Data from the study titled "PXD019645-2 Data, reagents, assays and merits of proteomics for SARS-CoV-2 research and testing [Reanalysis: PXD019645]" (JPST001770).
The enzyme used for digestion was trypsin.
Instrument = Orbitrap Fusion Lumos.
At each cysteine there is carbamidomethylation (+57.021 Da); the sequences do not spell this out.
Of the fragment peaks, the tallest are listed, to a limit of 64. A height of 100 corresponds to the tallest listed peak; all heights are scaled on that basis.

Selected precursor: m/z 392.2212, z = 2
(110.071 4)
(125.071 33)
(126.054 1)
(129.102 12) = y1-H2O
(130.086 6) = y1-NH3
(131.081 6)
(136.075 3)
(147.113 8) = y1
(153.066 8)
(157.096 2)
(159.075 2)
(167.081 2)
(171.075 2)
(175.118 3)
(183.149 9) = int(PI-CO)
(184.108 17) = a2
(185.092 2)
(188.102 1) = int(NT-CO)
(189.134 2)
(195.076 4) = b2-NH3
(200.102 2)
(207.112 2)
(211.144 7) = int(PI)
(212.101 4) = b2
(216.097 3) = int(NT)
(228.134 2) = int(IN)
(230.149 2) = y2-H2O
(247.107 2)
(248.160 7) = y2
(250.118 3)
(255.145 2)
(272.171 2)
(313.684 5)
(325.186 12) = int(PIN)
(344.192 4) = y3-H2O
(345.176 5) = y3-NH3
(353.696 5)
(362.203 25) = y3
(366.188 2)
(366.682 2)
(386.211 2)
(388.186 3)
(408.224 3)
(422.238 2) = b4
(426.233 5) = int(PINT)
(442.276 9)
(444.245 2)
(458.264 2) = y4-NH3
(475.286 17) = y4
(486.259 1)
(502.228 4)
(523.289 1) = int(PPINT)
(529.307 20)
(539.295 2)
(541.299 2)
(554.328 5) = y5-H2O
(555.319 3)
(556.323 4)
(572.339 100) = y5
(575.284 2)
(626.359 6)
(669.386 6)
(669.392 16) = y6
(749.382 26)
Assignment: NPPINTK
ID confidence: 99%
Modified residues: none
Molecular formula: C34H58N10O11
Calculated monoisotopic mass: 782.4287 Da
Mass error: -1.0 ppm
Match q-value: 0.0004